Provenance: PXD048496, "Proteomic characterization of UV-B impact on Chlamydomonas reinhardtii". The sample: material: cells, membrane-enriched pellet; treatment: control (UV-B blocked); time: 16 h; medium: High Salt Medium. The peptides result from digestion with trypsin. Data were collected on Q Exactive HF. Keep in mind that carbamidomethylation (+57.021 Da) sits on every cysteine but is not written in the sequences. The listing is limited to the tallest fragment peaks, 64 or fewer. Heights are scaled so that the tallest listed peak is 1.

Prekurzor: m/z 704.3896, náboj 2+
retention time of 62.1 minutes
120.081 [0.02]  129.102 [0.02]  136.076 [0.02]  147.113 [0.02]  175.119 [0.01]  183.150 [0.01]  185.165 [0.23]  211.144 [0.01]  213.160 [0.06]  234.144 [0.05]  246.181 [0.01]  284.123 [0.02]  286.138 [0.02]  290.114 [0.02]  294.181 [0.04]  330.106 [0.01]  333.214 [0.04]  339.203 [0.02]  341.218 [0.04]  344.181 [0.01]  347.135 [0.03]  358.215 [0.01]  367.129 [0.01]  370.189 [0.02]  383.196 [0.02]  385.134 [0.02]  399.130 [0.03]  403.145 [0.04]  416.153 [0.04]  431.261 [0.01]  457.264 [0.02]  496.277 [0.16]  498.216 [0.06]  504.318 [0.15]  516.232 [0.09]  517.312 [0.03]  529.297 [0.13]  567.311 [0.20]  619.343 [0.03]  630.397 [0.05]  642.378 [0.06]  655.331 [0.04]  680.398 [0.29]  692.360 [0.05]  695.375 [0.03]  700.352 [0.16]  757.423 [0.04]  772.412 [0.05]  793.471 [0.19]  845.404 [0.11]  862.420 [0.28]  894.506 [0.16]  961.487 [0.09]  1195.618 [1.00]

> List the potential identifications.
VIGDTEILAYVSK
P(correct): 99%

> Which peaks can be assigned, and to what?
  147.113 y1
  234.144 y2
  333.214 y3
  496.277 y4
  567.311 y5
  680.398 y6
  1195.618 y11
  213.160 b2
  129.102 y1-H2O
  185.165 a2
  286.138 internal-IGD
  344.181 internal-TEI
  403.145 internal-GDTE
  457.264 internal-TEIL
  136.076 immonium Y

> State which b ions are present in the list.
b2.

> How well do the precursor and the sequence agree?
By calculation the m/z is 704.3901, which means an error of -0.7 ppm.